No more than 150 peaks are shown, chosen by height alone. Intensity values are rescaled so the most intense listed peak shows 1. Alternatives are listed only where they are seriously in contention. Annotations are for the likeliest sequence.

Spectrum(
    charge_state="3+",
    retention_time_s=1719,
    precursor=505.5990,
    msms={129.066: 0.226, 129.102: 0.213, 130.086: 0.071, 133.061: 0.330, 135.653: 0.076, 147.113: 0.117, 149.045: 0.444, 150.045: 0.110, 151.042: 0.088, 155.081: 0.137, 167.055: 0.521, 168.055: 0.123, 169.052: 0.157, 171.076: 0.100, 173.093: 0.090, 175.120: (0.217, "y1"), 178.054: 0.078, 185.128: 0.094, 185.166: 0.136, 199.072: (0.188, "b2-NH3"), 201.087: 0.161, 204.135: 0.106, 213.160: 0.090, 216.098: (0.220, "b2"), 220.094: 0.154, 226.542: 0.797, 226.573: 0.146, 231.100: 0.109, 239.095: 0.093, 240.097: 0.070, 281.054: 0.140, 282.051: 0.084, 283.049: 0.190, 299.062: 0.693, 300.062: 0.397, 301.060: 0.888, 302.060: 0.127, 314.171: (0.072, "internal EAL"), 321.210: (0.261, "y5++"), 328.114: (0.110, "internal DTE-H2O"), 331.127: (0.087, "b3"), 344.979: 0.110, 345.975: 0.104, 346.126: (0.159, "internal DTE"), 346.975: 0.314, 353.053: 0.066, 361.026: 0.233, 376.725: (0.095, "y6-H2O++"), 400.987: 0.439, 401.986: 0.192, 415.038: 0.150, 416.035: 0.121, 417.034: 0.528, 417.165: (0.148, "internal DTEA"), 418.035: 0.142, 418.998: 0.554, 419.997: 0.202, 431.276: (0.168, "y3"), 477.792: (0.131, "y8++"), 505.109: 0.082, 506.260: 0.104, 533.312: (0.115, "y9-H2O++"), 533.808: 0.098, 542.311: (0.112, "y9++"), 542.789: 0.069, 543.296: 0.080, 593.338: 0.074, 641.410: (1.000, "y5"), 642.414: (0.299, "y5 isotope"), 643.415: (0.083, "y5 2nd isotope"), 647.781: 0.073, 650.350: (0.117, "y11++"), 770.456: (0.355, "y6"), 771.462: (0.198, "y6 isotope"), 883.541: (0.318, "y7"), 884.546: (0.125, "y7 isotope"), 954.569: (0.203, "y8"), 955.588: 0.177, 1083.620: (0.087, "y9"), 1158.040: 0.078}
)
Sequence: TNDTEALEPLKQR
Confidence: 0.99
Other contenders: nothing close
Modifications: none
Chemical formula: C63H107N19O24
Calculated mass: 1513.7736 Da
Error: +1.0 ppm
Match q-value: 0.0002
Protein: Cytoskeleton assembly control protein (FOMPIDRAFT_1144834, S8EA64)
Neutral mass: 1513.775 Da
Stretches of unproven order: T1-N2, P9-L10, K11-Q12

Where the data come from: Biological source: Fomitopsis pinicola. The protease used was trypsin. Run on Orbitrap Exploris 480.